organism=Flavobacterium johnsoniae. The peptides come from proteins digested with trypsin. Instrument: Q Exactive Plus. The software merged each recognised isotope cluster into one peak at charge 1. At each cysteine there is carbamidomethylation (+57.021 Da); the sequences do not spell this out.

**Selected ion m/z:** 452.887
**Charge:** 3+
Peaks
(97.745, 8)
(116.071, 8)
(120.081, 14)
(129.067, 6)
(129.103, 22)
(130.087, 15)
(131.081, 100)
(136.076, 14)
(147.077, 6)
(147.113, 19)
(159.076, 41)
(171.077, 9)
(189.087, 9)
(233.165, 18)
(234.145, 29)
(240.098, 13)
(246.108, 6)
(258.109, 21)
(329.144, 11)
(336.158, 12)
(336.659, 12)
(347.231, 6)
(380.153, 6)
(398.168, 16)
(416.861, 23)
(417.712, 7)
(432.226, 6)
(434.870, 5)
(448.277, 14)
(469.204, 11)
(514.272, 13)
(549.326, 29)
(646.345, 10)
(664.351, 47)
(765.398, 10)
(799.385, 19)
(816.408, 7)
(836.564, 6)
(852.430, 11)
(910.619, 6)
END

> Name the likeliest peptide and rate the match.
SASSTASTDTTLSK (99%)

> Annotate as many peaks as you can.
147.11 → y1
234.15 → y2
347.23 → y3
448.28 → y4
549.33 → y5
664.35 → y6
765.40 → y7
852.43 → y8
159.08 → b2
246.11 → b3
129.10 → y1-H2O
130.09 → y1-NH3
646.35 → y6-H2O
417.71 → y8-H2O++
131.08 → a2
171.08 → internal ST-H2O
189.09 → internal ST

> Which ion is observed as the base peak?
Assignment for m/z 131.081: a2, i.e. the first 2 residues (SA), charge 1+, minus CO.

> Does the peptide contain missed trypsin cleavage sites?
It has none.

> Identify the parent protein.
Lipocalin-like domain-containing protein (SAMN05444388_103242, A0A1M5KWN4), residues 19 to 32.